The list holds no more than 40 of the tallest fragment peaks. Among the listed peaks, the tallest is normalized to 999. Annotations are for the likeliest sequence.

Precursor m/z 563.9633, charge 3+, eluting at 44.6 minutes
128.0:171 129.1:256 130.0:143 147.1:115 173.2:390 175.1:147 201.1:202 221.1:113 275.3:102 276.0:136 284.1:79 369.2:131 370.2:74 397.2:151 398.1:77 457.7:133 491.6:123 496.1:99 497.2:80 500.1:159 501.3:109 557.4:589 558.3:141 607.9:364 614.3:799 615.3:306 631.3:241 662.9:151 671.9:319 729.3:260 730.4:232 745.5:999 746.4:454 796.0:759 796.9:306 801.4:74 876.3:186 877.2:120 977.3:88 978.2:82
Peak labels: y1 = 175.1, y5 = 614.3, y6 = 729.3, y9^2+ = 557.4, y10^2+ = 607.9, y11^2+ = 671.9, y12^2+ = 745.5, y13^2+ = 796.0, b2 = 201.1, y11-18^2+ = 662.9, a2 = 173.2, y5 13C = 615.3
Suggested sequence: VTFQTPMRDPQTLR
Match probability: 99%
Mods: none
Precursor error: +0.7 ppm
Matched intensity: 56%
Cleavages seen: 8 of 13
Order not shown by the fragments: P6-R8, P10-L13

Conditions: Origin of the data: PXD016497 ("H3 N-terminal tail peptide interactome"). Sample from Xenopus laevis. Recorded for this sample: material: egg extract; extract: biotinylated H3.3 N-terminal tail peptide pull-down, streptavidin beads. The digestion used trypsin. Instrument: Orbitrap Fusion; fragmentation: HCD. Fragment m/z values are accurate only to about 0.5.